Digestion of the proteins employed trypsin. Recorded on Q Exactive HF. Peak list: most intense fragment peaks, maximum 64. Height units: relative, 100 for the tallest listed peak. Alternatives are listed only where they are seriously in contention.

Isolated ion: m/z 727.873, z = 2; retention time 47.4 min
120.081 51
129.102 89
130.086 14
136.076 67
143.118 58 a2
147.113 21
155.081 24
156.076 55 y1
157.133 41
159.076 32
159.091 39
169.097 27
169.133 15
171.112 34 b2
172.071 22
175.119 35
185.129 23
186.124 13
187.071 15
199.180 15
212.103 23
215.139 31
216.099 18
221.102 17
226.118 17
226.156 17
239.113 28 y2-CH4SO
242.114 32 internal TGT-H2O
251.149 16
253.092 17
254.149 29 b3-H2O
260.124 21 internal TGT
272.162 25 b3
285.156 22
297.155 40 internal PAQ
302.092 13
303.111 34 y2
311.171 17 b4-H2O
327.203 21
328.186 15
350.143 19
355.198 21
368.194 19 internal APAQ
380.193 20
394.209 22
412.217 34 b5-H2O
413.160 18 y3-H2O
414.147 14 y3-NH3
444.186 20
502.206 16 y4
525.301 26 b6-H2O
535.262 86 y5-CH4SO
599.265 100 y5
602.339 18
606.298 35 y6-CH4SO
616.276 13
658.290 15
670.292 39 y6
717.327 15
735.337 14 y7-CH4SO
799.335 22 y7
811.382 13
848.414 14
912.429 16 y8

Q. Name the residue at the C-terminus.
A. Histidine [H].

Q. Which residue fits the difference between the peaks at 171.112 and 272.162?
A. The match is threonine (T): gap 101.050, residue mass 101.048.

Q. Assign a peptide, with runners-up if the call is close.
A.
1. GLTGTLIEAPAQM[Oxidation]H [strong]

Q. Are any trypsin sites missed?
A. It has none.